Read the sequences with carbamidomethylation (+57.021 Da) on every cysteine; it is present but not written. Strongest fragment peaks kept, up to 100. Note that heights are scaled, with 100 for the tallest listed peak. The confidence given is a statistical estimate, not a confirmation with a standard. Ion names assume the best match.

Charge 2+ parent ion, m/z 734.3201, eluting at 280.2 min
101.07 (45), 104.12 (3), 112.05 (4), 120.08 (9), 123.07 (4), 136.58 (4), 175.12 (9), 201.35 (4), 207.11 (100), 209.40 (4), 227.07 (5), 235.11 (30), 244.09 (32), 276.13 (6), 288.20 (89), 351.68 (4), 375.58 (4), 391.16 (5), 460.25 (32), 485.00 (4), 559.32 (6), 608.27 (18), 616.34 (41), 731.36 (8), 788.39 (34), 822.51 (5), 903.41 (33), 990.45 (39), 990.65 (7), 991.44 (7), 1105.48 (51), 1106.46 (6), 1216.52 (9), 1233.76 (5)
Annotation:
| m/z | ion |
|---|---|
| 207.11 | a2 |
| 288.20 | y2 |
| 1105.48 | y11 |
| 101.07 | immonium Q |
| 616.34 | y6 |
| 990.45 | y10 |
| 788.39 | y8 |
| 903.41 | y9 |
| 244.09 | int(QD) |
| 460.25 | y4 |
| 235.11 | b2 |
| 608.27 | y12-H2O++ |
| 120.08 | immonium F |
| 1216.52 | y12-NH3 |
| 175.12 | y1 |
| 731.36 | y7 |
| 559.32 | y5 |
| 276.13 | int(FQ) |
| 391.16 | int(FQD) |
Hits:
  SFQDSN(+0.98)GDGVGDLR (very high)
Modifications: deamidation on N6
Chemical formula: C59H90N18O26
Calculated monoisotopic mass: 1466.6274 Da
Precursor mass error: -1.2 ppm
Bond coverage: 11 of 13
Protein: Glycosyl hydrolase family 13 catalytic domain-containing protein (TRIADDRAFT_52838, B3RKN9)
Observed mass: 1466.626 Da
Order not fixed by the main ion series: S1-F2, G11-D12

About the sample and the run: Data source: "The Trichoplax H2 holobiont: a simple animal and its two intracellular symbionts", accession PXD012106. The sample analysed here came from Trichoplax sp. H2. Sample conditions: material: whole animals. Digestion: trypsin. Instrument and fragmentation method: Q Exactive, HCD.